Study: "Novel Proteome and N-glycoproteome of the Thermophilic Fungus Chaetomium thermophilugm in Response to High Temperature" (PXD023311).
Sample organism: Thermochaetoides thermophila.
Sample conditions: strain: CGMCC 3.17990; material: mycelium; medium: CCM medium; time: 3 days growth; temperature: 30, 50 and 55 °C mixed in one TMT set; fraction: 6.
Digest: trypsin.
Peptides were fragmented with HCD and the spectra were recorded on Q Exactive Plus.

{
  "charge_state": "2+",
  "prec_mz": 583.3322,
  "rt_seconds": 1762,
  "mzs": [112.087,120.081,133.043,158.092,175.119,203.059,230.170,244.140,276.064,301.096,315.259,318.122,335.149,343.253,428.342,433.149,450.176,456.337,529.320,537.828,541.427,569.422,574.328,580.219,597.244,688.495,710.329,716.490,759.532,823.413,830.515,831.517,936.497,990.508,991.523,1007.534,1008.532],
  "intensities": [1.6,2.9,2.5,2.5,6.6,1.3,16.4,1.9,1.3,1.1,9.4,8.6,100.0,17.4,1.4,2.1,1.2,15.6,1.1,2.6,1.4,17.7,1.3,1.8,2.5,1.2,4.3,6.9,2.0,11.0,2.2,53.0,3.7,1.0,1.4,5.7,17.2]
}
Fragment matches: 175.12: y1, 335.15: y2, 450.18: y3, 597.24: y4, 710.33: y5, 823.41: y6, 343.25: b1, 456.34: b2, 569.42: b3, 716.49: b4, 831.52: b5, 158.09: y1-NH3, 318.12: y2-NH3, 433.15: y3-NH3, 580.22: y4-NH3, 315.26: a1, 428.34: a2, 541.43: a3, 688.50: a4, 574.33: prec-H2O++, 276.06: internal-DC(+57.02), 112.09: immonium R-NH3, 120.08: immonium F, 133.04: immonium C(cam), 230.17: tag ion
Interpretation: (+229.16)-ILLFDC(+57.02)R - confident
Modifications: a TMT 6/10/11-plex tag on the N-terminus and carbamidomethylation on C6
Formula: C50[13C]4H89N12[15N]O13S
Theoretical neutral mass: 1164.6528 Da
Precursor error: -2.5 ppm
Matched intensity: 88%
Bonds covered: 6 of 6
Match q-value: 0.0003
Protein: Putative UPF0587 protein (CTHT_0005210, G0RY31)
Location: 75-81
Measured neutral mass: 1164.650 Da
Stretches of unproven order: none